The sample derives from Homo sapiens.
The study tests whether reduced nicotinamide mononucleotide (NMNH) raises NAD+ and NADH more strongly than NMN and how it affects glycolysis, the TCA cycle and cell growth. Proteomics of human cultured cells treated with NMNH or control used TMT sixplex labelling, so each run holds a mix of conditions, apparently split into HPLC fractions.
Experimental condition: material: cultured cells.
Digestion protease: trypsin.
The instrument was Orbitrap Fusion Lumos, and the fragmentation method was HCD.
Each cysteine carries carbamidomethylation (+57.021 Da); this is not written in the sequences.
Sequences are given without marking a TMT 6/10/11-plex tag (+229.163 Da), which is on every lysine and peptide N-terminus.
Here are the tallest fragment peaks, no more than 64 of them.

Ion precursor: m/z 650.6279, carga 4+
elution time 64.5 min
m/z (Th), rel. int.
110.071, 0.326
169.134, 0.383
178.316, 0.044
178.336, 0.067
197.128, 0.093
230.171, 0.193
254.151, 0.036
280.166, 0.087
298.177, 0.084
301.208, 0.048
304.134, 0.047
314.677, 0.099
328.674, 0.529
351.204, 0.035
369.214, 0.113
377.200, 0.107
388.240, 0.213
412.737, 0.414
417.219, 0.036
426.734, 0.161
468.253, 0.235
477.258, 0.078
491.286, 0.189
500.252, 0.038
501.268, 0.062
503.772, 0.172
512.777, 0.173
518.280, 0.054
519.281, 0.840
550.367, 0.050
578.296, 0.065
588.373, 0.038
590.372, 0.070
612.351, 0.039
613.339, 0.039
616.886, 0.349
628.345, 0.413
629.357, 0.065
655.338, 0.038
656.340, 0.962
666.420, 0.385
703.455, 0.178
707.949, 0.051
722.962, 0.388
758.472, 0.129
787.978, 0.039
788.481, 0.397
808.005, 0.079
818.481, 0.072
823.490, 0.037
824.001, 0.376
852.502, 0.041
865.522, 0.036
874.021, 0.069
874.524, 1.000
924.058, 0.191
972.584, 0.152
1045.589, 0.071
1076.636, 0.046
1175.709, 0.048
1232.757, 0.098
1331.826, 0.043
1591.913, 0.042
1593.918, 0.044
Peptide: ASMHPVTAMLVGKDLKVD
Match confidence: 99%
PTMs: only the fixed ones
Species: Homo sapiens
Observed mass: 2598.482 Da
Residues whose order the peaks leave open: K16-D18
Matched peaks:
874.524 y12^2+
656.340 b4
519.281 b3
328.674 b4^2+
628.345 a4
788.481 y10^2+
722.962 y9^2+
666.420 y8^2+
169.134 internal PV-CO
824.001 y11^2+
616.886 y7^2+
110.071 imm. H
468.253 b7-H2O^2+
388.240 b2
230.171 tag ion
924.058 y13^2+
491.286 a3
703.455 y4
512.777 b8^2+
503.772 b8-H2O^2+
426.734 b6^2+
972.584 y14^2+
369.214 internal PVTA
377.200 b5^2+
1232.757 y7
197.128 internal PV
280.166 internal PVT-H2O
298.177 internal PVT
477.258 b7^2+
818.481 y5
590.372 y3
578.296 b9^2+
501.268 b3-H2O
301.208 b1
304.134 internal TAM
1331.826 y8
613.339 internal PVTAML
500.252 internal PVTAM
588.373 y6^2+
865.522 y12-H2O^2+
417.219 internal TAML